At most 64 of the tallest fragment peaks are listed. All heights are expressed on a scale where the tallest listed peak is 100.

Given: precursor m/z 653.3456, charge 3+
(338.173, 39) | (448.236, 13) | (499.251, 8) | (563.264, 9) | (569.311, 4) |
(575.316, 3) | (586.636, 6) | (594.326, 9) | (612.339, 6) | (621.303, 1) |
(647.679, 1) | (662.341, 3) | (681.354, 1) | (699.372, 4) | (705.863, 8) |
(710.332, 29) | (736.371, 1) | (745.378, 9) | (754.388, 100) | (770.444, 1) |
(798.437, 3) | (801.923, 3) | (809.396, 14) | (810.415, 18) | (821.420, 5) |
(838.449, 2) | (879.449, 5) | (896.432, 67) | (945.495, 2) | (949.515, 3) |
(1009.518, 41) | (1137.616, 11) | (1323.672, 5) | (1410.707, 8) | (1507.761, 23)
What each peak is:
y4: 448.24
y5: 563.26
y6: 710.33
y7: 809.40
y8: 896.43
y9: 1009.52
y10: 1137.62
y10^2: 569.31
y12: 1323.67
y12^2: 662.34
y13: 1410.71
y13^2: 705.86
y14: 1507.76
y14^2: 754.39
y16^2: 879.45
y16^3: 586.64
b8: 821.42
b9: 949.52
b11^2: 575.32
y14-H2O^2: 745.38
y15-H2O^2: 801.92
p-NH3^3: 647.68
int PSGEK: 499.25
int PSGEKL: 612.34
Call: TVHIPSGEKLSVFDAAMR 0.99
PTMs: none
Molecular formula: C86H140N24O26S
Precursor mass error: +3.0 ppm
Intensity explained: 82%
Bonds covered: 11 of 17
Measured neutral mass: 1957.015 Da

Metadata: The sample analysed here came from Arabidopsis thaliana. Recorded for this sample: strain: Col-0; time: 2.5 weeks growth; medium: soil, 16 hour photoperiod. Proteins were digested with trypsin. The peptides were measured on Q Exactive.